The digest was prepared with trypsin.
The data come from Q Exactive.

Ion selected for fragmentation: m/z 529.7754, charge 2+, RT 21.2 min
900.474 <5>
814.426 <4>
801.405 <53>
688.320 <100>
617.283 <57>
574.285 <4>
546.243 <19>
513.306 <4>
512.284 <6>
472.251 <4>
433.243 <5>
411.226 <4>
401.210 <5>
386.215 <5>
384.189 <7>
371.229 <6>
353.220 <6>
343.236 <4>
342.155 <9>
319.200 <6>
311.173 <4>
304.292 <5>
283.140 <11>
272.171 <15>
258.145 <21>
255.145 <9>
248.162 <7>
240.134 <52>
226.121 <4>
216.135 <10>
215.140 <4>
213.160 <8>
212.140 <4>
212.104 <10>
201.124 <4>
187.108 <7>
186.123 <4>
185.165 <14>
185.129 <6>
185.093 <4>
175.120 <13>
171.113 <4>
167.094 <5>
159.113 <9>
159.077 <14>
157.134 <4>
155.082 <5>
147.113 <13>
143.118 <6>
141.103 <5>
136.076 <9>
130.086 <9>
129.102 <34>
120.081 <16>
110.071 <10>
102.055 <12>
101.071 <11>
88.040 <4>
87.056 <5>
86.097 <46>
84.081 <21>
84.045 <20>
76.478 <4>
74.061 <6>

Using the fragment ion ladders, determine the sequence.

The 2+ precursor ion, m/z 529.7754, has neutral mass 1057.536 Da.

Reading from the C-terminal end, the y series starts at water plus a proton (19.018):
y1 175.120: +156.102 = R
y2 272.171: +97.051 = P
y3 386.215: +114.044 = N
y4 546.243: +160.028 = C(+57.02)
y5 617.283: +71.040 = A
y6 688.320: +71.037 = A
y7 801.405: +113.085 = L/I
y8 900.474: +99.069 = V
Subtract the last y ion from the whole peptide (MH+): 158.07 = tentatively A + S, or G + T, order unknown

The b series is read from the N-terminus and starts from a proton (1.007):
b2 159.077: +158.070 = tentatively A + S, or G + T, order unknown
b3 258.145: +99.068 = V
b4 371.229: +113.084 = L/I
b6 513.306: +142.077 = possibly A + A

These singly charged ions give only part of the sequence: (158.070 Da)VLAAC[Carbamidomethyl]NPR. Any L could be I.

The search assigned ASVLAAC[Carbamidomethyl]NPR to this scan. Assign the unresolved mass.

The gap of 158.070 is AS, calculated 158.069.
Total: 1057.534 Da calculated, 1057.536 Da from the precursor.

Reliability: near certain
Identified fragments: y1 at 175.120; y2 at 272.171; y3 at 386.215; y4 at 546.243; y5 at 617.283; y6 at 688.320; y7 at 801.405; y7^2 at 401.210; y8 at 900.474; b2 at 159.077; b3 at 258.145; b4 at 371.229; b6 at 513.306; y2-17 at 255.145; b3-18 at 240.134; b4-18 at 353.220; a4 at 343.236; internal-LA-28 at 157.134; internal-SV-28 at 159.113; internal-LA at 185.129; internal-VL-28 at 185.165; internal-SV at 187.108; internal-NP at 212.104; internal-VL at 213.160; L/I immonium at 86.097; N immonium at 87.056